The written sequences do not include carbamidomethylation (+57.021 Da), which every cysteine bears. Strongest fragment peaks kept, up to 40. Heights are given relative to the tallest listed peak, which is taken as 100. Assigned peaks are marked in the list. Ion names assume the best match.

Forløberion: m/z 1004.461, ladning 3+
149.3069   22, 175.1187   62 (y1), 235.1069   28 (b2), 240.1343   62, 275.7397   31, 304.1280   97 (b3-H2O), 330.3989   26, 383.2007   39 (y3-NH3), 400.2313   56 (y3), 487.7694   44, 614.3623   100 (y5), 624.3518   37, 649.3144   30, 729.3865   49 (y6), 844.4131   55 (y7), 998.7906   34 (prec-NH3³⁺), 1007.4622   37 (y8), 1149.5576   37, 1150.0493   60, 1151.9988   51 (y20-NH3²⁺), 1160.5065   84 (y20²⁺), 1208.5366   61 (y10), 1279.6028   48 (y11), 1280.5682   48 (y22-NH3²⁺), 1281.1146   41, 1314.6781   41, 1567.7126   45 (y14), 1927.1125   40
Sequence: FSSLEKPQFDHQNSSASNYDDLTPQR
P(correct): 90%
PTMs: none | Chemical formula: C129H191N37O47 | Theoretical neutral mass: 3010.3693 Da | Explained intensity: 65% | From protein: Regulator of Vps4 activity in the MVB pathway protein (AN1_LOCUS3453, A0A654EF48) | Neutral mass: 3010.361 Da

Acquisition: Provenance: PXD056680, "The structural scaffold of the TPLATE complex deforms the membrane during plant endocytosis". Material from Arabidopsis thaliana was analysed. Peptides were generated by digestion with trypsin.